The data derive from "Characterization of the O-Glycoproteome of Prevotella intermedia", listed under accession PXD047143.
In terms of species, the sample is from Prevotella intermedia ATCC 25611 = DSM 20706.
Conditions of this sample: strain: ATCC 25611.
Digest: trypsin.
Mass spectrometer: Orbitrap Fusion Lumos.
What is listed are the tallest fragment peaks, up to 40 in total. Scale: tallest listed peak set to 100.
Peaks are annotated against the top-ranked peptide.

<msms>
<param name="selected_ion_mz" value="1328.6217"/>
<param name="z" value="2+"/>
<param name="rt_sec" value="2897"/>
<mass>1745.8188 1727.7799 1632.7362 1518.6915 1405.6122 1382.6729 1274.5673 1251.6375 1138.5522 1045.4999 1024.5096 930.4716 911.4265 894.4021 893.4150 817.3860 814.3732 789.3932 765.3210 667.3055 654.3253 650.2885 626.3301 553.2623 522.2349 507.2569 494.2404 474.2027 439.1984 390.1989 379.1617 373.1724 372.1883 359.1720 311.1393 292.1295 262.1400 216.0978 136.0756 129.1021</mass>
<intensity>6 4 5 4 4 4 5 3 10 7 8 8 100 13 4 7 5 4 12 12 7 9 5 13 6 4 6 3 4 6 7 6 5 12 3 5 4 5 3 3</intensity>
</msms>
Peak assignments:
ion	m/z
y7	911.4265
y4	553.2623
y7-NH3	894.4021
y5	667.3055
int. MIN	359.1720
int. PFNYQD	765.3210
y9	1138.5522
b7	930.4716
y8	1024.5096
b6	817.3860
int. SQY	379.1617
b8	1045.4999
b5	654.3253
int. PFNY	522.2349
y3	390.1989
y3-NH3	373.1724
b14	1745.8188
b10	1274.5673
int. SQ	216.0978
y6	814.3732
b13	1632.7362
a5	626.3301
y3-H2O	372.1883
int. QY	292.1295
y7-H2O	893.4150
b4	507.2569
y2	262.1400
b11	1405.6122
a6	789.3932
int. QYF	439.1984
y11	1382.6729
b12	1518.6915
y1-H2O	129.1021
y10	1251.6375
int. YF	311.1393
int. YFY	474.2027
immonium Y	136.0756
Peptide call: KSQYFYIDNDMINIPFNYQDK
Estimated probability: 99%
Elemental formula: C122H174N28O37S; Matched intensity: 94%; Cleavages seen: 15 of 20; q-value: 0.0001; Neutral mass: 2655.229 Da; Order not shown by the fragments: K1-Y4, N9-D10, D20-K21